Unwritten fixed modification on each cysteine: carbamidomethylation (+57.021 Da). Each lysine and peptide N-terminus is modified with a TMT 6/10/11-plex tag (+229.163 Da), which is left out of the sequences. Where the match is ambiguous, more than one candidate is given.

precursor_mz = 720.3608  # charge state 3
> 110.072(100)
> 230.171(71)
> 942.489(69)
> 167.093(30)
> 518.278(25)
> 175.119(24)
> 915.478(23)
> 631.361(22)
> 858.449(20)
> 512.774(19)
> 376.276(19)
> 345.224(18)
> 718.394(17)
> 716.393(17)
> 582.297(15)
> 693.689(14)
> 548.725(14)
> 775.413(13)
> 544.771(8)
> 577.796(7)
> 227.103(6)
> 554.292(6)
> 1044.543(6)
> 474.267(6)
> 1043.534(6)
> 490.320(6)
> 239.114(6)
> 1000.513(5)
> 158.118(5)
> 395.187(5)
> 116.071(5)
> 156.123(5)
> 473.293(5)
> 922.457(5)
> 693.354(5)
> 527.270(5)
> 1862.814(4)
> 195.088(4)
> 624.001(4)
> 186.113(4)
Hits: {"NSSLSGM(ox)GHTPELEEAVR": "secure"}
PTMs: oxidation on M7
Calculated mass: 2158.0527 Da
Matched intensity: 75%
Bonds covered: 11 of 17
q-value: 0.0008
From protein: Granule associated Rac and RHOG effector 1 (Garre1, Q8C5X1)
Protein's organism: Mus musculus
Neutral mass: 2158.061 Da
Order not fixed by the main ion series: N1-S3, G8-H9, P11-E12, L13-E14, A16-V17
Assignments: 175.119 -> y1, 345.224 -> y3, 474.267 -> y4, 716.393 -> y6, 942.489 -> y8, 1043.534 -> y9, 518.278 -> b3, 631.361 -> b4, 718.394 -> b5, 775.413 -> b6, 922.457 -> b7, 858.449 -> b7-CH4SO, 915.478 -> b8-CH4SO, 167.093 -> internal GH-CO, 195.088 -> internal GH, 227.103 -> internal PE, 239.114 -> internal HT, 110.072 -> immonium H, 230.171 -> intact tag, 1044.543 -> y9 M+1

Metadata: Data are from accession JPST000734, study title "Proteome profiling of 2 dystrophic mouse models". Source species: Mus musculus. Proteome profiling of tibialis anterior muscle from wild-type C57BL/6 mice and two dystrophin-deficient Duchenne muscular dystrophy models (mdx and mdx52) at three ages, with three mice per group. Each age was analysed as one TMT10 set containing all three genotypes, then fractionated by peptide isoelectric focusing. The peptides come from proteins digested with trypsin. MS/MS on Q Exactive, fragmentation by HCD.